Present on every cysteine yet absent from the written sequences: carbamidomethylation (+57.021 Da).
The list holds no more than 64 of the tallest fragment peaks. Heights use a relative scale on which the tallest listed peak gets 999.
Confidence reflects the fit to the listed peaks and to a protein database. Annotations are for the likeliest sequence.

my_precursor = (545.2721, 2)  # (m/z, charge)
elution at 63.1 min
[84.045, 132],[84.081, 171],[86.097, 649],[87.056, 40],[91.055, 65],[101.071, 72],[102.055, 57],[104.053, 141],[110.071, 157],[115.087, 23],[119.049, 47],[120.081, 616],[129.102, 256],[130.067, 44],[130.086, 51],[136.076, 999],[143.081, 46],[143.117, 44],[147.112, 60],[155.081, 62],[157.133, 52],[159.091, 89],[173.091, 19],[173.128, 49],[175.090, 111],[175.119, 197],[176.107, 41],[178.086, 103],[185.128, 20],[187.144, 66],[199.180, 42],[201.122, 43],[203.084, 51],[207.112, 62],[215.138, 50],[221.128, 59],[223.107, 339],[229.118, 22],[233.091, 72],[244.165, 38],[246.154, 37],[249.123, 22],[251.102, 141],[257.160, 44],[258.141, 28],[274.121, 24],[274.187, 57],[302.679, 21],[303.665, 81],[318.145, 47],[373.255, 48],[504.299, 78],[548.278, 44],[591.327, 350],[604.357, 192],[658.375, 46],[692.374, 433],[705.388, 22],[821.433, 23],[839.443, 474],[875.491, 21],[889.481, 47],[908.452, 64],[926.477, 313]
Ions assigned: 104.053 -> imm M; 120.081 -> imm F; 136.076 -> imm Y; 175.119 -> y1; 221.128 -> int. FT-CO; 223.107 -> a2; 233.091 -> b2-H2O; 249.123 -> int. FT; 251.102 -> b2; 257.160 -> y2-NH3; 274.187 -> y2; 318.145 -> int. SMV; 373.255 -> y3; 504.299 -> y4; 591.327 -> y5; 692.374 -> y6; 821.433 -> y7-H2O; 839.443 -> y7; 926.477 -> y8
Best match: YSFTSMVVR (very strong)
Mods: none
Chemical formula: C49H76N12O14S
Theoretical neutral mass: 1088.5325 Da
Precursor mass error: -2.6 ppm
Bond coverage: 8 of 8
From protein: Transporter substrate-binding domain-containing protein (IGS65_002235, A0AAX1K3N5)
Position in protein: 124-132
Neutral mass: 1088.530 Da

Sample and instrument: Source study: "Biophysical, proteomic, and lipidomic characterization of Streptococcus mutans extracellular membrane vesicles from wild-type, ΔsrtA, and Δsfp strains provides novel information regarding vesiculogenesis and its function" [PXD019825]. The origin of the sample is Streptococcus mutans serotype C. Conditions of this sample: material: cytoplasmic membrane; medium: Terleckyj defined medium; genotype: wild type. Digestion enzyme: trypsin. The instrument was Q Exactive HF.